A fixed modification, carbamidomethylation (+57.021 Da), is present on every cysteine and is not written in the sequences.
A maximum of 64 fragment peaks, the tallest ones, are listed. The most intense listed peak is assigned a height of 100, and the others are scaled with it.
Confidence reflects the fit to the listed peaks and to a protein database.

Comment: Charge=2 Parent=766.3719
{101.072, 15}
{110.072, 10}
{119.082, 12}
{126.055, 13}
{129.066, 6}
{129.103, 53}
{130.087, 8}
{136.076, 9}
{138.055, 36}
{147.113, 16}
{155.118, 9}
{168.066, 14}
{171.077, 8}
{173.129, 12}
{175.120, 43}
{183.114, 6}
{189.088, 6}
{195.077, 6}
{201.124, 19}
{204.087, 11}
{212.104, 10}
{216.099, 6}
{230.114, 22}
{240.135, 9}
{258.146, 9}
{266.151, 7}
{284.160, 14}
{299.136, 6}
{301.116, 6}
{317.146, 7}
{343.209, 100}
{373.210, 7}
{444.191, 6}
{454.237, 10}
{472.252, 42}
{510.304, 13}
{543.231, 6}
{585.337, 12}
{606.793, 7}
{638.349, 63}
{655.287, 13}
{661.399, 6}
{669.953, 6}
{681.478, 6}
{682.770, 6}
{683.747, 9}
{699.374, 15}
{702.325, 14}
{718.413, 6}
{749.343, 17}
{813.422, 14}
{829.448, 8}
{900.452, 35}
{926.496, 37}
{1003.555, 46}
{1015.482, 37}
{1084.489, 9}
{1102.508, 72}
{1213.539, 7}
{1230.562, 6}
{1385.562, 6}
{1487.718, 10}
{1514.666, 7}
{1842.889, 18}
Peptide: LSTQSN[Deamidated]SNNIEPAR, probability 99%
Share of listed intensity explained: 50%
Cleavages seen: 11 of 13
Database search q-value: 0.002
Neutral mass: 1530.729 Da
Residues the ladder does not order: L1-S2, P12-A13
Fragment ions: 101.072 [immonium Q] | 171.077 [int. ST-H2O] | 173.129 [a2] | 175.120 [y1] | 183.114 [b2-H2O] | 189.088 [int. ST] | 201.124 [b2] | 212.104 [int. TQ-H2O] | 216.099 [int. QS] | 230.114 [int. TQ] | 284.160 [b3-H2O] | 299.136 [int. STQ-H2O] | 317.146 [int. STQ] | 343.209 [y3] | 454.237 [y4-H2O] | 472.252 [y4] | 585.337 [y5] | 606.793 [y11-H2O^2+] | 699.374 [y6] | 813.422 [y7] | 900.452 [y8] | 1015.482 [y9] | 1084.489 [y10-H2O] | 1102.508 [y10] | 1213.539 [y11-NH3] | 1230.562 [y11]

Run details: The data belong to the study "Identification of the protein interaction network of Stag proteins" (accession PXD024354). Organism of origin: Homo sapiens. Experimental condition: strain: HCT116 RAD21-mAID-mClover OsTIR1; material: chromatin-bound protein immunoprecipitate. Protease for the digest: trypsin. Mass spectrometer: Q Exactive. Processing: isotope clusters collapsed and converted to charge 1; other peaks left as measured.